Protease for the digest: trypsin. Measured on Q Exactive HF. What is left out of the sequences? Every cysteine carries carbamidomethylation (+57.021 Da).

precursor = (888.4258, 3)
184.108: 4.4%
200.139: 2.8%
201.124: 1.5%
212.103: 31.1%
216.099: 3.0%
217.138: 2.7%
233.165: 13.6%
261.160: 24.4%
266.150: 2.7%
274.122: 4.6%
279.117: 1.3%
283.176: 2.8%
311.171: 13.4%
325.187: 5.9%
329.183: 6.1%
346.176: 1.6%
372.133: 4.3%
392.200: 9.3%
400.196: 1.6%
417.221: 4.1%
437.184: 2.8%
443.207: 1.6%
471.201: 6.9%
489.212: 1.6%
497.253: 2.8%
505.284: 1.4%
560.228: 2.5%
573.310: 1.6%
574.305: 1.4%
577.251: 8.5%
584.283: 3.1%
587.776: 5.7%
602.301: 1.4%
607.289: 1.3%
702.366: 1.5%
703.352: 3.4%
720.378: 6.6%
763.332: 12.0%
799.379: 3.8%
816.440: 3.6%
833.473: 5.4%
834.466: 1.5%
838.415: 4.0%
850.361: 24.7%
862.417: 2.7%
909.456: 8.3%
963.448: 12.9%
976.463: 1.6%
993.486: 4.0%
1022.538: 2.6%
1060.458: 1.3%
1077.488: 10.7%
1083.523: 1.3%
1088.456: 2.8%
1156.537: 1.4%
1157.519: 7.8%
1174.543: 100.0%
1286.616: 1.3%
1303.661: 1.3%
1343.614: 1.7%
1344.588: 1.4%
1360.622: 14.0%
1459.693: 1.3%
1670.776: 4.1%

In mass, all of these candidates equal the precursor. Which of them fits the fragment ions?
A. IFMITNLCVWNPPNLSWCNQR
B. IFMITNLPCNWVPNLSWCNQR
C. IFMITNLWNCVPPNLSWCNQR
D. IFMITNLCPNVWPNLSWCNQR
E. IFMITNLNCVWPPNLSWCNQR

Answer: D (IFMITNLCPNVWPNLSWCNQR).

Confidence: 0.99
Explained peaks: y9+ 1174.54 | int PN 212.10 | y6+ 850.36 | b2+ 261.16 | y10+ 1360.62 | a2+ 233.17 | int PNV 311.17 | y7+ 963.45 | y5+ 763.33 | y8+ 1077.49 | b3+ 392.20 | y4+ 577.25 | y9-NH3+ 1157.52 | int CPNV 471.20 | b6+ 720.38 | int ITN 329.18 | int PNL 325.19 | y9++ 587.78 | int PN-CO 184.11 | int CPN 372.13 | y3+ 417.22 | y13+ 1670.78 | b8+ 993.49 | b7-NH3+ 816.44 | b6-NH3+ 703.35 | int TN 216.10 | int PNVW 497.25 | y4-NH3+ 560.23 | int TNLC 489.21 | b8-NH3+ 976.46 | y3-NH3+ 400.20 | b6-H2O+ 702.37 | int LS 201.12 | b4+ 505.28 | y9-H2O+ 1156.54 | y8-NH3+ 1060.46 | b11-NH3+ 1286.62 | int FM 279.12 | y11+ 1459.69 | b11+ 1303.66
Apparently also in the isolation window: LCYVALDFEQEM(+15.99)QIASTSSSLEK/3 at m/z 889.09, with b2+ 274.12 | b3+ 437.18 | b5+ 607.29 | y8+ 838.42 | y9+ 909.46 | y10+ 1022.54